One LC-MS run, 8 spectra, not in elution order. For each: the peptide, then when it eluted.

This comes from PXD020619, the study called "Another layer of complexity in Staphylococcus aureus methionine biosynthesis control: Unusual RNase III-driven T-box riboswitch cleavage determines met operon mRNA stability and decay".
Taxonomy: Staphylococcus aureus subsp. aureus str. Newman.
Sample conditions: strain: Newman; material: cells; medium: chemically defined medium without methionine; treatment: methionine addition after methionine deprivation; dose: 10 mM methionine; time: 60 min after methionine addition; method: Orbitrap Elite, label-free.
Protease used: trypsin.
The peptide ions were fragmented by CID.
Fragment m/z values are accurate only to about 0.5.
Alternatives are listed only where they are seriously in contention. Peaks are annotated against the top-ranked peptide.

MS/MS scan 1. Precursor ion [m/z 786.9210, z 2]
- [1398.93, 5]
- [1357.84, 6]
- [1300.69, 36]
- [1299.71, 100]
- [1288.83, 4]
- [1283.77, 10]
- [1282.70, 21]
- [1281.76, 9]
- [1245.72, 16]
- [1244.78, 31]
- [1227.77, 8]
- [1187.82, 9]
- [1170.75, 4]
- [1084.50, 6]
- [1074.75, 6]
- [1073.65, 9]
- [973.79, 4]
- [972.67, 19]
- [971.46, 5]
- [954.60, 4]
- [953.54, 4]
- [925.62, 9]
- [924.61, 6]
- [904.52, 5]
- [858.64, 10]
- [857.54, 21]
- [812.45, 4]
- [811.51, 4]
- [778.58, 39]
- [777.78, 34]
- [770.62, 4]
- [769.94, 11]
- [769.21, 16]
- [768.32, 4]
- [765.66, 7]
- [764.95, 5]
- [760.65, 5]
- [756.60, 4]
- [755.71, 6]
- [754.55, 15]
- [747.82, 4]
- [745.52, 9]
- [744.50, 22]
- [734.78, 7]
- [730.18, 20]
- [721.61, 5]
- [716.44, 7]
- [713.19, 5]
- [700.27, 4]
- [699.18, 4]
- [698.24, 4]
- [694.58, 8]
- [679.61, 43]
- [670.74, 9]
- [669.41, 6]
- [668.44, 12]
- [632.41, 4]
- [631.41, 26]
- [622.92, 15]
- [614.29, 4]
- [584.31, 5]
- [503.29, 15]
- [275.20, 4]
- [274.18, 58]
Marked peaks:
274.18: y2+
503.29: y4+
631.41: y5+
744.50: y6+
857.54: y7+
972.67: y8+
1073.65: y9+
1187.82: y10+
1244.78: y11+
622.92: y11++
1357.84: y12+
679.61: y12++
730.18: y13++
716.44: b7+
1299.71: b12+
954.60: y8-H2O+
1170.75: y10-NH3+
1227.77: y11-NH3+
584.31: b6-NH3+
811.51: b8-H2O+
812.45: b8-NH3+
924.61: b9-H2O+
1281.76: b12-H2O+
1282.70: b12-NH3+
777.78: p-H2O++
632.41: y5+ 13C
745.52: y6+ 13C
858.64: y7+ 13C
973.79: y8+ 13C
1074.75: y9+ 13C
1245.72: y11+ 13C
1283.77: b12-NH3+ 13C
1300.69: b12+ 13C
Proposed peptides: {"NTLGNTDIIKNDVR": "99%"}
RT (min): 49.6

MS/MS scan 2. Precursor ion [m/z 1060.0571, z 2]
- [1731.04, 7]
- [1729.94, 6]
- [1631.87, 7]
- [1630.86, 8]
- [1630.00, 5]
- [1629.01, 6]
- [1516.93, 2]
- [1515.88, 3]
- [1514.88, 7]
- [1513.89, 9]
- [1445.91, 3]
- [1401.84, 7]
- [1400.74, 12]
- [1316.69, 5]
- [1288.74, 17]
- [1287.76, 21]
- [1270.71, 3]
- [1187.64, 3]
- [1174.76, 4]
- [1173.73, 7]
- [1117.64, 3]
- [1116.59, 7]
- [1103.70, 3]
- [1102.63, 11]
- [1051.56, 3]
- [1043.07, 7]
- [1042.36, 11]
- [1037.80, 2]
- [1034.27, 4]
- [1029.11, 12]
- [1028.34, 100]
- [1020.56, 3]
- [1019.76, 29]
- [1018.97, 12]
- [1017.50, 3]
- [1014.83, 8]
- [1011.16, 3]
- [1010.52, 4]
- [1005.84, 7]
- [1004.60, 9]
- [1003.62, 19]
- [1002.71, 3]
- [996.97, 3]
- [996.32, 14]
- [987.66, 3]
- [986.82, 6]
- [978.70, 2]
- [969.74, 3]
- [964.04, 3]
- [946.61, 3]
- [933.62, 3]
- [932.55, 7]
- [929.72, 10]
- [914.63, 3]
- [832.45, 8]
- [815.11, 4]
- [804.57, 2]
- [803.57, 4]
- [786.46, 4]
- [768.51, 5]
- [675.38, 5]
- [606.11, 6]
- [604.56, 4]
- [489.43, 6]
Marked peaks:
489.43: y4+
675.38: y6+
803.57: y7+
932.55: y8+
1003.62: y9+
1102.63: y10+
1173.73: y11+
1287.76: y12+
1400.74: y13+
1513.89: y14+
1629.01: y15+
815.11: y15++
1729.94: y16+
929.72: y17++
832.45: b7+
946.61: b8+
1017.50: b9+
1116.59: b10+
1187.64: b11+
1316.69: b12+
1630.86: b15+
786.46: y7-NH3+
1270.71: y12-NH3+
933.62: y8+ 13C
1004.60: y9+ 13C
1103.70: y10+ 13C
1117.64: b10+ 13C
1174.76: y11+ 13C
1288.74: y12+ 13C
1401.84: y13+ 13C
1514.88: y14+ 13C
1630.00: y15+ 13C
1631.87: b15+ 13C
1731.04: y16+ 13C
Proposed peptides: {"M(ox)NKTDLINAVAEQADLTKK": "99%"}
RT (min): 75.3

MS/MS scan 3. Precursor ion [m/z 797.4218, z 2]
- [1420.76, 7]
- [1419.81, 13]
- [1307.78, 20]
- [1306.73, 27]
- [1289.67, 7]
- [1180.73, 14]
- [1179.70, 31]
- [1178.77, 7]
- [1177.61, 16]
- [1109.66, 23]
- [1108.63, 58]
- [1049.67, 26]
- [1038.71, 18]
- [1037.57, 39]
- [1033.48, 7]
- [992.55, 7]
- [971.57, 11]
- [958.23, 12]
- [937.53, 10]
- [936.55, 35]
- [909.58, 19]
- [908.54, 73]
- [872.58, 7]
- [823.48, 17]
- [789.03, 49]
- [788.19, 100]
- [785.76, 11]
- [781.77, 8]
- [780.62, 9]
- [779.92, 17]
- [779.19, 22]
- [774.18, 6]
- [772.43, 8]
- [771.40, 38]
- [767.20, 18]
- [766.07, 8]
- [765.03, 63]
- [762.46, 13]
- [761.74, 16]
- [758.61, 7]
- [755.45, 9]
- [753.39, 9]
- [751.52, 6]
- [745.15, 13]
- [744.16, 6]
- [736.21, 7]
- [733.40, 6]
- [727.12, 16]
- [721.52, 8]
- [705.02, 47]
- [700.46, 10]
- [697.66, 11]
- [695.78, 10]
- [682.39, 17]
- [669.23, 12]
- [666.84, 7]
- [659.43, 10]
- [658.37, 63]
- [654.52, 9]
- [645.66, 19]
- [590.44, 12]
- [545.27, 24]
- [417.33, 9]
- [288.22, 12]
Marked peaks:
288.22: y2+
417.33: y3+
545.27: y4+
658.37: y5+
771.40: y6+
908.54: y7+
1037.57: y8+
1108.63: y9+
1179.70: y10+
590.44: y10++
654.52: y11++
705.02: y12++
823.48: b8+
936.55: b9+
1049.67: b10+
1177.61: b11+
1306.73: b12+
1419.81: b13+
669.23: b7-NH3+
788.19: p-H2O++
659.43: y5+ 13C
772.43: y6+ 13C
909.58: y7+ 13C
937.53: b9+ 13C
1038.71: y8+ 13C
1109.66: y9+ 13C
1178.77: b11+ 13C
1180.73: y10+ 13C
1420.76: b13+ 13C
Proposed peptides: {"ANTQAAEHILQEIR": "99%"}
RT (min): 63.8

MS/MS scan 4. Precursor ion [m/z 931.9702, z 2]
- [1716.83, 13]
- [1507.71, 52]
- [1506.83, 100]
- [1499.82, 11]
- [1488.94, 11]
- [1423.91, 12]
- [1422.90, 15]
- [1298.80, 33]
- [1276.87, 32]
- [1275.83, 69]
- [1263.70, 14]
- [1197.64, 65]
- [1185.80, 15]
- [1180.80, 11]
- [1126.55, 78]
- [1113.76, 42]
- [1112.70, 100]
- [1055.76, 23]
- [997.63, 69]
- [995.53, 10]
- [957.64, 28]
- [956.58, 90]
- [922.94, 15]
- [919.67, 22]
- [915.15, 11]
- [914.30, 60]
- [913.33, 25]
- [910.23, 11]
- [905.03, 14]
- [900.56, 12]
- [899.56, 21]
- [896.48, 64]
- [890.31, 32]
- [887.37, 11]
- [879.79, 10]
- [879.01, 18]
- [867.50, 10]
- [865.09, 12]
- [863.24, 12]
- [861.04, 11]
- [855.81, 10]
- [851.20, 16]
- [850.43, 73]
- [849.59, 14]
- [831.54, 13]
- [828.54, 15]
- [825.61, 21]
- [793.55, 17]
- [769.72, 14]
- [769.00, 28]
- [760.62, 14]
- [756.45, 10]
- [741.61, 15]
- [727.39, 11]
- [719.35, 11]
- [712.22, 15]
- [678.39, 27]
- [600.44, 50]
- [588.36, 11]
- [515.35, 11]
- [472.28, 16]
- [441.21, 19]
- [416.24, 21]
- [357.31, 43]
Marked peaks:
357.31: y3+
472.28: y4+
600.44: y5+
828.54: y7+
899.56: y8+
956.58: y9+
1055.76: y10+
1112.70: y11+
1275.83: y12+
1422.90: y13+
712.22: y13++
769.00: y14++
850.43: y15++
441.21: b3+
588.36: b4+
1263.70: b11+
1506.83: b13+
1716.83: b15+
922.94: p-H2O++
900.56: y8+ 13C
957.64: y9+ 13C
1113.76: y11+ 13C
1276.87: y12+ 13C
1423.91: y13+ 13C
1507.71: b13+ 13C
Proposed peptides: {"YYNFYGVGALDKDPIK": "99%"}
RT (min): 87.9

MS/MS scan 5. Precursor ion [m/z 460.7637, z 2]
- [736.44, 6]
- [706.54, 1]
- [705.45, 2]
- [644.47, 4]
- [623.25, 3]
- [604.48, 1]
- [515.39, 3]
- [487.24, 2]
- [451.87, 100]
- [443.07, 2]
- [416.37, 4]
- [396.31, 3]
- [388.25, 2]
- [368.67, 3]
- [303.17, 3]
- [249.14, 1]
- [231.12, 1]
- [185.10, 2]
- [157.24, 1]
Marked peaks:
303.17: y2+
416.37: y3+
515.39: y4+
644.47: y5+
396.31: y6++
487.24: b4-H2O+
451.87: p-H2O++
Proposed peptides: {"EFEVIKR": "99%"}
RT (min): 32.7

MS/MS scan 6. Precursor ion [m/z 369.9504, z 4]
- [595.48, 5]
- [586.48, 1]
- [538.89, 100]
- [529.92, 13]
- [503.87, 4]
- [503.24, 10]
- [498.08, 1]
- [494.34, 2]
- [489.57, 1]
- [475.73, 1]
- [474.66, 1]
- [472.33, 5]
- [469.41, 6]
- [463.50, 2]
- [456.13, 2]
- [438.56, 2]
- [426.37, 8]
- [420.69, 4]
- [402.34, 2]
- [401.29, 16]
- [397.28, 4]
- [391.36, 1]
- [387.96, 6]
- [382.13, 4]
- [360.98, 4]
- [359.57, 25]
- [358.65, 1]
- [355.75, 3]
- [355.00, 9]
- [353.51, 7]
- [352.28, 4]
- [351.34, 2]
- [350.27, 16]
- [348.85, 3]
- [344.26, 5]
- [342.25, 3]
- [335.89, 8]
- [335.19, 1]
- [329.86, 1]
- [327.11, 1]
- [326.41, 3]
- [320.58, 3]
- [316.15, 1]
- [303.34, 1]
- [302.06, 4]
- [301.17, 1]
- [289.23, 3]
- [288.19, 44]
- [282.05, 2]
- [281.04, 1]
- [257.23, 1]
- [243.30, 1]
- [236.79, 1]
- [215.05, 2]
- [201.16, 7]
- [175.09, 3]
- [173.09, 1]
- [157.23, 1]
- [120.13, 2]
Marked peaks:
175.09: y1+
288.19: y2+
401.29: y3+
426.37: y10+++
538.89: b9++
359.57: b9+++
595.48: b10++
529.92: b9-H2O++
503.24: b8++ or y8++
402.34: y3+ 13C
Proposed peptides: {"AEDRKEFEALLR": "99%"}
RT (min): 54.7

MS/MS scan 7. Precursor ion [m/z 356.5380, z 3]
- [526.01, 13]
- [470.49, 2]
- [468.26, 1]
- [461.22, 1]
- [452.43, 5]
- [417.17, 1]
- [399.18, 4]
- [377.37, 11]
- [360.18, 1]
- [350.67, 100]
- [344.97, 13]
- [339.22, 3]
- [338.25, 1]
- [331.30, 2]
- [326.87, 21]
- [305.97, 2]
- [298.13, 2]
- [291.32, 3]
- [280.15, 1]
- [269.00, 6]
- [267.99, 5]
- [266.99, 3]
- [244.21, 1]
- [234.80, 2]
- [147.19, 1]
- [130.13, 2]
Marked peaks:
291.32: y5++
326.87: y6++
377.37: y7++
298.13: b2-NH3+
399.18: b3-NH3+
452.43: b8-H2O++
350.67: p-H2O+++
Proposed peptides: {"QWTAIHLAK": "99%"}
RT (min): 40.2

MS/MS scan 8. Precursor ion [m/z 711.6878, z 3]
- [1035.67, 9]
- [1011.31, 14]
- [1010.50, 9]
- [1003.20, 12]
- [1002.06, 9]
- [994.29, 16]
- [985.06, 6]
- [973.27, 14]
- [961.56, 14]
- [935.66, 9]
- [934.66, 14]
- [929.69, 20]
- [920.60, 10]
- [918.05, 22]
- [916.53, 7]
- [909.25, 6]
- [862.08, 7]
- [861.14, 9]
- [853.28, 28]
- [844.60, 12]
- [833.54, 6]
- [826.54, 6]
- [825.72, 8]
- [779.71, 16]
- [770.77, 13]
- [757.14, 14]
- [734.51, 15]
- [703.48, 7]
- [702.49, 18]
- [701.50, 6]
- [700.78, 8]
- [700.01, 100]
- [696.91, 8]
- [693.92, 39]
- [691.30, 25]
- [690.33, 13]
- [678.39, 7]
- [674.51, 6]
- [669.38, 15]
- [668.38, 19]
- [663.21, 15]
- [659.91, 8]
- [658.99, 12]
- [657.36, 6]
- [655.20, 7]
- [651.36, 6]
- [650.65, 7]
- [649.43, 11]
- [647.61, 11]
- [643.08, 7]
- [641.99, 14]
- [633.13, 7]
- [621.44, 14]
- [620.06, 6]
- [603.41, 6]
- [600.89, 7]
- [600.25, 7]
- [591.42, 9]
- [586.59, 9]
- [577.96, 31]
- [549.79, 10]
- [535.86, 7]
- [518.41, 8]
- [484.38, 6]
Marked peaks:
484.38: y4+
621.44: y5+
734.51: y6+
833.54: y7+
934.66: y8+
1035.67: y9+
518.41: y9++
779.71: y14++
853.28: y15++
1010.50: y18++
690.33: b7+
961.56: b9+
549.79: b10++
757.14: b14++
825.72: b15++
861.14: b16++
929.69: b17++
994.29: b18++
603.41: y5-H2O+
577.96: y10-H2O++
591.42: b11-H2O++
920.60: b17-H2O++
935.66: y8+ 13C
Proposed peptides: {"IGEEFGGRDHTTVIHAHEK": "99%"}
RT (min): 29.0